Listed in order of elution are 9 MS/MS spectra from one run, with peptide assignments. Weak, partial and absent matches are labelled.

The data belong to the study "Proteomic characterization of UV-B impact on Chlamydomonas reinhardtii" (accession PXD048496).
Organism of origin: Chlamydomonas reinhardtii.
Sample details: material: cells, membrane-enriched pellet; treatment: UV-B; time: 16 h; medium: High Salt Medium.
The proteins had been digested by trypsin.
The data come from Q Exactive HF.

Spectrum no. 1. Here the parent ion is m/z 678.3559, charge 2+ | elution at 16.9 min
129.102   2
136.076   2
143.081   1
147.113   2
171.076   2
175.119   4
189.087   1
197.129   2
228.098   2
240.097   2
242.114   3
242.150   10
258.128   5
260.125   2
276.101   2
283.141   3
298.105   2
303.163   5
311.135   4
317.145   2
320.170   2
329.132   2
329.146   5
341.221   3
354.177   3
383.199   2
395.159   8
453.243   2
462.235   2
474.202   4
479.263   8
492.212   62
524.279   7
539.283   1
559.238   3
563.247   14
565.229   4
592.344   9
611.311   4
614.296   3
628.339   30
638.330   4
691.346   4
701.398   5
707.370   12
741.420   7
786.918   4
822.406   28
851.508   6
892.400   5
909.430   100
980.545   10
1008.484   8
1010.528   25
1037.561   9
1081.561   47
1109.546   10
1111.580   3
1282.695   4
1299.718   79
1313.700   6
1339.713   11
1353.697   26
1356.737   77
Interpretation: AAVVPGQAVAPPC[Trioxidation]K, probability 30%
Peak identities: 147.113 is y1 | 298.105 is y2 | 395.159 is y3 | 492.212 is y4 | 563.247 is y5 | 143.081 is b2 | 242.150 is b3 | 341.221 is b4 | 129.102 is y1-H2O | 474.202 is y4-H2O

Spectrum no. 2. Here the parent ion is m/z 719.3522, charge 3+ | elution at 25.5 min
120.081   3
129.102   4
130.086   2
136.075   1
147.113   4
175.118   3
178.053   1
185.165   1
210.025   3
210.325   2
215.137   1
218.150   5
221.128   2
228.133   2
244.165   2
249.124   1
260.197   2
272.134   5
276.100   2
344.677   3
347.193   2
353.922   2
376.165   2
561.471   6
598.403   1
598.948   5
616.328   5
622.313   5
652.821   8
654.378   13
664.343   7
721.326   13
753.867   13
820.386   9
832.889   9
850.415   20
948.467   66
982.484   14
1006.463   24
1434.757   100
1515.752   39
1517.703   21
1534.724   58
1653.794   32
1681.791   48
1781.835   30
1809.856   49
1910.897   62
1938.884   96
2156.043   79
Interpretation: RDYPRPAFETAETFQEAK, probability 90%
Chemical formula: C96H142N26O31; Error: +0.6 ppm; Matched intensity: 56%; Protein: Phytoene dehydrogenase (PDS, Q6J213); Taxon: Chlamydomonas reinhardtii; Peptide ends: one end was not made by the enzyme
Peak identities: 147.113 is y1 | 218.150 is y2 | 347.193 is y3 | 622.313 is y5 | 272.134 is b2 | 344.677 is b5^2+ | 652.821 is b11^2+ | 1534.724 is b13 | 1681.791 is b14 | 1809.856 is b15 | 1938.884 is b16 | 129.102 is y1-H2O | 130.086 is y1-NH3 | 1517.703 is b13-NH3 | 832.889 is b14-NH3^2+ | 1653.794 is a14 | 1910.897 is a16 | 2156.043 is precursor | 120.081 is F immonium | 136.075 is Y immonium

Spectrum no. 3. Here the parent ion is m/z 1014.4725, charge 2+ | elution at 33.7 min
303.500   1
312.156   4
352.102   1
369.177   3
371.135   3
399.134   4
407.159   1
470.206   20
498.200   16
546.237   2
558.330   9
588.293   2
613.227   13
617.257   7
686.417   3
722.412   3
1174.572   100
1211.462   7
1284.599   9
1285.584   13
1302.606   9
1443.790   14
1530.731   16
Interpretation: C[Pyro-carbamidomethyl]TGPVDLQPAC[Carbamidomethyl]C[Carbamidomethyl]KPNLSK, probability 35%
Peak identities: 558.330 is y5 | 686.417 is y6 | 1174.572 is y10 | 1302.606 is y11 | 1530.731 is y13 | 399.134 is b4 | 498.200 is b5 | 613.227 is b6 | 1284.599 is y11-H2O | 1285.584 is y11-NH3 | 371.135 is a4 | 470.206 is a5 | 312.156 is int(PVD) | 369.177 is int(GPVD)

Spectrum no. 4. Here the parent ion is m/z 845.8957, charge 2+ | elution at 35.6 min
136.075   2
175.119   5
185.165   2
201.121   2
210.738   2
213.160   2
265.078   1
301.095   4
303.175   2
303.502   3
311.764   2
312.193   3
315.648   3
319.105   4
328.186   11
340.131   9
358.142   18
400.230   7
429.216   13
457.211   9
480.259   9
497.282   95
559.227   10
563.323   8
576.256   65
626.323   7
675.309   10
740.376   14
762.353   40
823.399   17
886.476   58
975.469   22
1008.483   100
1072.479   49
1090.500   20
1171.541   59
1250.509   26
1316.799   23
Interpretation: LVDLC[Carbamidomethyl]DNVSVPGSC[Carbamidomethyl]R, probability 99%
Chemical formula: C68H115N21O25S2; Error: -2.7 ppm; Matched intensity: 31%; Protein: Pherophorin domain-containing protein (CHLRE_17g710300v5, A0A2K3CPL3); Taxon: Chlamydomonas reinhardtii; Peptide ends: one end was not made by the enzyme
Peak identities: 175.119 is y1 | 576.256 is y5 | 762.353 is y7 | 975.469 is y9 | 1090.500 is y10 | 213.160 is b2 | 328.186 is b3 | 559.227 is y5-NH3 | 1072.479 is y10-H2O | 185.165 is a2

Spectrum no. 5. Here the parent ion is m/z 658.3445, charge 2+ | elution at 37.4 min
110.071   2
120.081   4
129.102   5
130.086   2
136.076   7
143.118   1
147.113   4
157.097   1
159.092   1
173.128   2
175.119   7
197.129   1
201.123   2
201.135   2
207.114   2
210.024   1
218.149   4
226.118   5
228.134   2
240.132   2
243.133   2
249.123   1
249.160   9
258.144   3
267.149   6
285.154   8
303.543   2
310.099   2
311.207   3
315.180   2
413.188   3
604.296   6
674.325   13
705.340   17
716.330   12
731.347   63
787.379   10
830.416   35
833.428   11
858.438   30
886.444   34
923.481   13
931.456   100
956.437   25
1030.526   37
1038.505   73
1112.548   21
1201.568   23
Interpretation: GVQVTVGPWTDR as its M+1 isotope, probability 99%
Chemical formula: C58H91N17O18; Matched intensity: 46%; Protein: threonine--tRNA ligase (CHLRE_10g421600v5, A0A2K3D985); Taxon: Chlamydomonas reinhardtii
Peak identities: 175.119 is y1 | 674.325 is y5 | 731.347 is y6 | 830.416 is y7 | 931.456 is y8 | 1030.526 is y9 | 157.097 is b2 | 285.154 is b3 | 267.149 is b3-H2O | 129.102 is a2 | 173.128 is int(VT-CO) | 201.123 is int(VT) | 228.134 is int(VQ) | 240.132 is int(TVG-H2O) | 258.144 is int(TVG) | 159.092 is W immonium

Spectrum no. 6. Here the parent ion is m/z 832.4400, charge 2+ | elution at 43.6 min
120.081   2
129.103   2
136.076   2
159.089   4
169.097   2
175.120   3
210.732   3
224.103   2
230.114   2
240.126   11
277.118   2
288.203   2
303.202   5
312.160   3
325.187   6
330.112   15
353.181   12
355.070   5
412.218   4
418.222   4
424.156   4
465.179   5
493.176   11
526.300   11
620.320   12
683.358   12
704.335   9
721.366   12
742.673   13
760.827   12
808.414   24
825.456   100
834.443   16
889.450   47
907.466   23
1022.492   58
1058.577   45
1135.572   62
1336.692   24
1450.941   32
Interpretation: VSAASLLDVSTTTDKK[Formyl], probability 55% / VSAASLLDVSTTTDK[Formyl]K, probability 35%
The doubt is over which residue is modified.
Protein: Oxygen-evolving enhancer protein 2, chloroplastic (PSBP, P11471); Taxon: Chlamydomonas reinhardtii
Peak identities under the best match: 303.202 is y2 | 418.222 is y3 | 620.320 is y5 | 721.366 is y6 | 907.466 is y8 | 1022.492 is y9 | 1135.572 is y10 | 704.335 is y6-NH3 | 889.450 is y8-H2O | 169.097 is b2-H2O

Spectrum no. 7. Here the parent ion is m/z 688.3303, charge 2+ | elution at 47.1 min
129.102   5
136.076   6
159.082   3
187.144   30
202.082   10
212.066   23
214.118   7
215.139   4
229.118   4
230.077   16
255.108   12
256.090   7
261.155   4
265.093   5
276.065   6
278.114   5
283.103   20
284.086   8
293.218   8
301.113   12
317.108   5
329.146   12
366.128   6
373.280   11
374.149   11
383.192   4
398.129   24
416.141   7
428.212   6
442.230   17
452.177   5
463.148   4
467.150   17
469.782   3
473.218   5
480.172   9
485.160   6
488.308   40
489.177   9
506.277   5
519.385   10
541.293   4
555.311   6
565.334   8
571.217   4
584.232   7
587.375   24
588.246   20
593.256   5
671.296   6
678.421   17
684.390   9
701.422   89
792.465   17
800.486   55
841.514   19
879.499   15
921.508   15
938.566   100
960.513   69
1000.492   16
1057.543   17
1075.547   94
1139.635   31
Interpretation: [Formyl]-NSADC[Carbamidomethyl]VNVDLLK, probability 85%
Chemical formula: C56H94N16O22S; Error: +0.8 ppm; Matched intensity: 58%; Protein: Flagellar associated protein (CHLRE_02g081050v5, A0A2K3E0J7); Taxon: Chlamydomonas reinhardtii
Peak identities: 373.280 is y3 | 488.308 is y4 | 587.375 is y5 | 701.422 is y6 | 800.486 is y7 | 960.513 is y8 | 1075.547 is y9 | 230.077 is b2 | 301.113 is b3 | 416.141 is b4 | 129.102 is y1-H2O | 684.390 is y6-NH3 | 1057.543 is y9-H2O | 212.066 is b2-H2O | 283.103 is b3-H2O | 284.086 is b3-NH3 | 398.129 is b4-H2O | 202.082 is a2 | 214.118 is int(VN) | 229.118 is int(DL) | 276.065 is int(DC[Carbamidomethyl]) | 329.146 is int(NVD) | 374.149 is int(C[Carbamidomethyl]VN) | 428.212 is int(VNVD) | 442.230 is int(NVDL) | 473.218 is int(C[Carbamidomethyl]VNV) | 489.177 is int(DC[Carbamidomethyl]VN)

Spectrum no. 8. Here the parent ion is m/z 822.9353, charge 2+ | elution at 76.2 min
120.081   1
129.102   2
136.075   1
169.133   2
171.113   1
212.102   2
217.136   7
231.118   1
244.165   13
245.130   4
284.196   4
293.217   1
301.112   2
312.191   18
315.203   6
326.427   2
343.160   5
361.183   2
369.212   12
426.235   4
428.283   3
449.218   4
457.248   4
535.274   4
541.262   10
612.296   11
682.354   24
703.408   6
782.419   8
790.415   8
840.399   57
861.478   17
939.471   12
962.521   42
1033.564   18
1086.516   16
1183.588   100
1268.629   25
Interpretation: [Formyl]-GLLGGDAATGTFQLAPK, probability 85%
Chemical formula: C73H117N19O24; Error: +2.5 ppm; Matched intensity: 38%; Protein: Uncharacterized protein (CHLRE_01g013700v5, A8HPF4); Taxon: Chlamydomonas reinhardtii
Peak identities: 244.165 is y2 | 315.203 is y3 | 428.283 is y4 | 703.408 is y6 | 861.478 is y8 | 962.521 is y9 | 1033.564 is y10 | 312.191 is b3 | 369.212 is b4 | 426.235 is b5 | 541.262 is b6 | 612.296 is b7 | 129.102 is y1-H2O | 171.113 is a2 | 284.196 is a3 | 301.112 is int(GGDA) | 343.160 is int(LGGD) | 120.081 is F immonium

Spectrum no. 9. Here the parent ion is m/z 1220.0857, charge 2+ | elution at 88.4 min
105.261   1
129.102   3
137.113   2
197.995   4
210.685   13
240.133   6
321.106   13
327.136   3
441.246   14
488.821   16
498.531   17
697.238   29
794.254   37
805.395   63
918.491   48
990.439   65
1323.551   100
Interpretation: [Formyl]-YEDNFDAVNNLVVIAQDTDKK, probability 35%
Peak identities: 805.395 is y7 | 918.491 is y8 | 321.106 is b2 | 697.238 is b5 | 1323.551 is b11 | 129.102 is y1-H2O | 794.254 is b6-H2O | 441.246 is int(VNNL)